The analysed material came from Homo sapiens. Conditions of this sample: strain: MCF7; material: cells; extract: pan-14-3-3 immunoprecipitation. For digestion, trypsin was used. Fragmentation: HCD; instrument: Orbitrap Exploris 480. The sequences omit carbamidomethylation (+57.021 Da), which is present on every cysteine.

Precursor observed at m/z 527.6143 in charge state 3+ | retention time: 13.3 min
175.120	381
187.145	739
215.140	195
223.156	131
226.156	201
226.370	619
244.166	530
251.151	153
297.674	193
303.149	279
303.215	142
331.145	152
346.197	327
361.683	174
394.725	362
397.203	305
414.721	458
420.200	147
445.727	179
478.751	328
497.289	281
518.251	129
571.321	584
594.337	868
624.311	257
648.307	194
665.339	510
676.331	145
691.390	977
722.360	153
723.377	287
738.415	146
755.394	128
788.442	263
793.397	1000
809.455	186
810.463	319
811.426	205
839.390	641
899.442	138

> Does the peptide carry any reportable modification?
Nope.

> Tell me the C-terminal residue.
Arginine, i.e. R.

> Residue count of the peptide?
Peptide length = 15 residues.

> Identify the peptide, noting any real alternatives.
APARPGDQPPPPPQR (99%)

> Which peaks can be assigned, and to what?
y(1) (175.120) | y(5)^2 (297.674) | y(6)^2 (346.197) | y(7)^2 (394.725) | b(8)^2 (397.203) | b(9)^2 (445.727) | y(4) (497.289) | y(5) (594.337) | b(7)-NH3 (648.307) | b(7) (665.339) | y(6) (691.390) | y(14)^2 (755.394) | y(7) (788.442) | b(8) (793.397)

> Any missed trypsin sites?
None.

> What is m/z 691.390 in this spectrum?
At m/z 691.390: y(6), corresponding to the last 6 residues (PPPPQR), charge 1+.

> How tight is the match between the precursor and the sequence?
The expected m/z is 527.6146, making the error -0.5 ppm.

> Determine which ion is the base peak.
At m/z 793.397 the ion is b(8), which denotes the first 8 residues (APARPGDQ), charge 1+.